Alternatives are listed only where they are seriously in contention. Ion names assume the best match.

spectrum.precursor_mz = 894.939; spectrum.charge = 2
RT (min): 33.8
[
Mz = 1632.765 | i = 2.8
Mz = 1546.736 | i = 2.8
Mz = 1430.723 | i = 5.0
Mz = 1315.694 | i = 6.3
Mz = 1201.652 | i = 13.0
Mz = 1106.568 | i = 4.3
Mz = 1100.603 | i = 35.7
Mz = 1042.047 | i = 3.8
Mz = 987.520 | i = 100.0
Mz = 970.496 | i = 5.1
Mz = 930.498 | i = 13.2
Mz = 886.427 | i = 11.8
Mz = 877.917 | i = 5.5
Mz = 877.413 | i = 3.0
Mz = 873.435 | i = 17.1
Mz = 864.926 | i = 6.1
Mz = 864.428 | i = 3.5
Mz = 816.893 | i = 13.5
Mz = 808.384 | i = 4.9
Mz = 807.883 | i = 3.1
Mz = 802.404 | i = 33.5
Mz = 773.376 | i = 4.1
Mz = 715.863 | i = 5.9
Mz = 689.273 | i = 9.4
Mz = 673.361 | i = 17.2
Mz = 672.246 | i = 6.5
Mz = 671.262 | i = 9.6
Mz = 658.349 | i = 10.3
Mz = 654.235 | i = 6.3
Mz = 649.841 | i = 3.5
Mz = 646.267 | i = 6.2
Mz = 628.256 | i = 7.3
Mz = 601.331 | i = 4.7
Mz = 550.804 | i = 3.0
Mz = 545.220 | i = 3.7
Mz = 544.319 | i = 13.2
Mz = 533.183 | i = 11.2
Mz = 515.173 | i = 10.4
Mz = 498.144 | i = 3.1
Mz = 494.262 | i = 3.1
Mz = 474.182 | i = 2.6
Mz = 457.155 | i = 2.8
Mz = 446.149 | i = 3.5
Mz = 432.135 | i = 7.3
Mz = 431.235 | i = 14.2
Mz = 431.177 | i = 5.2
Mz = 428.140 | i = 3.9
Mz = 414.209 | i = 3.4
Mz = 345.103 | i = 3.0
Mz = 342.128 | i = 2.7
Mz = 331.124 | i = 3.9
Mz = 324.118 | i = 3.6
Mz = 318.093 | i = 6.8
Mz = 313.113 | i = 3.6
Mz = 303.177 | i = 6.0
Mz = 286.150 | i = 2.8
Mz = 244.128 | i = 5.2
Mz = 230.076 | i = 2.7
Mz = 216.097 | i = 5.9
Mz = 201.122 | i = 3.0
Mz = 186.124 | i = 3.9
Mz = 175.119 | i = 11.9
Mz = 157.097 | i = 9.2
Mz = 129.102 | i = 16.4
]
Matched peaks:
m/z 175.119: y1+
m/z 303.177: y2+
m/z 431.235: y3+
m/z 544.319: y4+
m/z 673.361: y5+
m/z 802.404: y6+
m/z 930.498: y7+
m/z 987.520: y8+
m/z 494.262: y8++
m/z 1100.603: y9+
m/z 550.804: y9++
m/z 1201.652: y10+
m/z 601.331: y10++
m/z 1315.694: y11+
m/z 658.349: y11++
m/z 1430.723: y12+
m/z 715.863: y12++
m/z 773.376: y13++
m/z 1632.765: y14+
m/z 816.893: y14++
m/z 157.097: b1+
m/z 244.128: b2+
m/z 474.182: b4+
m/z 689.273: b6+
m/z 807.883: b14++
m/z 286.150: y2-NH3+
m/z 414.209: y3-NH3+
m/z 970.496: y8-NH3+
m/z 649.841: y11-NH3++
m/z 808.384: y14-NH3++
m/z 671.262: b6-H2O+
m/z 672.246: b6-NH3+
m/z 129.102: a1+
m/z 886.427: p-NH3++
m/z 186.124: internal GK
m/z 216.097: internal NT
m/z 230.076: internal DN
m/z 313.113: internal DNT-H2O
m/z 318.093: internal SDD
m/z 331.124: internal DNT
m/z 345.103: internal DDN
m/z 432.135: internal SDDN
m/z 446.149: internal DDNT
Top candidate: [+43.0058]-LSDDNTIGKEEIQQR, confident, 99%
PTMs: carbamylation on the N-terminus | Monoisotopic mass: 1787.8650 Da | Protein match: Spectrin alpha chain, non-erythrocytic 1 (SPTAN1, Q13813) | Neutral mass: 1787.863 Da | Order not fixed by the main ion series: none

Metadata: Material from Homo sapiens was analysed. The peptides come from proteins digested with trypsin. Method used for fragmentation: HCD.